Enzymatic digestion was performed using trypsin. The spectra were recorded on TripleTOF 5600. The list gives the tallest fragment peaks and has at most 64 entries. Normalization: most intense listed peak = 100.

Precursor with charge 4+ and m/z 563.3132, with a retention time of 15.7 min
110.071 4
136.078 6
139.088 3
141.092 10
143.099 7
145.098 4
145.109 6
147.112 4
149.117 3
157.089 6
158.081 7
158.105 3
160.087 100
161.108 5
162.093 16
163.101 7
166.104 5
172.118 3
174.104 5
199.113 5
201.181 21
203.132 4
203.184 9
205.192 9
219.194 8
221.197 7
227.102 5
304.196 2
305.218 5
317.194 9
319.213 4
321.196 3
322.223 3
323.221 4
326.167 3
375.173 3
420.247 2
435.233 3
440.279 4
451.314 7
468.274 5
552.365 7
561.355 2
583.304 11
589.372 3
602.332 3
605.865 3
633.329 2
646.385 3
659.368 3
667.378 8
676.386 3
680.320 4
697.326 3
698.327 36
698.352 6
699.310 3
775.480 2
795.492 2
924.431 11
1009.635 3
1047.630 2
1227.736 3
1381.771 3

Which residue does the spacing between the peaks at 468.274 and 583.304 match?
The residue matching the gap of 115.030 is aspartate (D), residue mass 115.027.

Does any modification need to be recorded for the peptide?
Yes, namely an iTRAQ 8-plex tag on the N-terminus, an iTRAQ 8-plex tag on K8 and an iTRAQ 8-plex tag on K11.

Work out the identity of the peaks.
451.31 is y1; 552.37 is y2; 1227.74 is y5; 468.27 is b1; 583.30 is b2; 698.33 is b3; 924.43 is b5; 605.87 is y5-NH3 2+; 680.32 is b3-H2O; 440.28 is a1; 326.17 is internal PEV; 676.39 is internal QK[+304.2054]D; 136.08 is immonium Y

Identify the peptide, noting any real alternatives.
[+304.2054]-YDDPEVQK[+304.2054]DTK[+304.2054] [very strong]

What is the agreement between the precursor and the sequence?
The theoretical m/z is 563.3150, which gives an error of -3.1 ppm.

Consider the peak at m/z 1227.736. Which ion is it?
m/z 1227.736 is due to y5, that is, the last 5 residues (QKDTK), charge 1+.

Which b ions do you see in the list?
b1, b2, b3 and b5.

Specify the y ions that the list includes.
y1, y2 and y5.